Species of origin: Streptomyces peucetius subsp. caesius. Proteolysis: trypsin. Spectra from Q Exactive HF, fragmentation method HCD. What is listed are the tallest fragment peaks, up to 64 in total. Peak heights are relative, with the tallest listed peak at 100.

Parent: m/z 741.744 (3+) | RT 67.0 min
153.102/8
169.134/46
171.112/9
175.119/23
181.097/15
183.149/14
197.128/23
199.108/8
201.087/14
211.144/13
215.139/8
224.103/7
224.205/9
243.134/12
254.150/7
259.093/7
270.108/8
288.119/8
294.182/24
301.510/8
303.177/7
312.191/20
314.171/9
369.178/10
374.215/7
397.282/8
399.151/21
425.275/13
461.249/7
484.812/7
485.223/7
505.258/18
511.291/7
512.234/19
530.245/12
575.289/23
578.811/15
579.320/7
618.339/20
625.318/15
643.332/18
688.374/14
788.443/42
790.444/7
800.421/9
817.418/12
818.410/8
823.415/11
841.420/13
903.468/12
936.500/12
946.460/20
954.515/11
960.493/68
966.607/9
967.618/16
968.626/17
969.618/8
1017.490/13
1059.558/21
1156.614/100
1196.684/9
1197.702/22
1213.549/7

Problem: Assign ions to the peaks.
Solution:
- 1156.614: y11+
- 960.493: y9+
- 169.134: int. PV-CO
- 788.443: y7+
- 294.182: int. LPT-H2O
- 175.119: y1+
- 197.128: int. PV
- 1059.558: y10+
- 399.151: b4-H2O+
- 312.191: int. LPT
- 618.339: y5+
- 512.234: b5-H2O+
- 643.332: b6+
- 505.258: y4+
- 578.811: y11++
- 625.318: b6-H2O+
- 181.097: int. PT-H2O
- 183.149: int. LP-CO
- 201.087: int. AE
- 425.275: int. LLPT
- 211.144: int. LP
- 243.134: int. EL
- 530.245: b5+
- 936.500: b9-H2O+
- 903.468: y8+
- 954.515: b9+
- 823.415: b8-H2O+
- 369.178: int. PVGD
- 314.171: int. AEL
- 171.112: int. GL
- 270.108: b3-H2O+
- 215.139: int. TL
- 199.108: int. PT
- 288.119: b3+
- 254.150: int. PVG

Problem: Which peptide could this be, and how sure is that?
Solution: ESAELLPTLLPVGDGLLC(cam)AVR
Confidence: 0.99
Not ruled out: none found

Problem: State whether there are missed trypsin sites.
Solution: The peptide contains none.

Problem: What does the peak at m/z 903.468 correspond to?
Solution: You are looking at y8+ at m/z 903.468, which corresponds to the last 8 residues (DGLLCAVR), charge 1+.

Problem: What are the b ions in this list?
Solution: b3, b5, b6 and b9.

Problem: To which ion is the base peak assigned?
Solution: The ion observed at m/z 1156.614 is y11+. It represents the last 11 residues (PVGDGLLCAVR), charge 1+.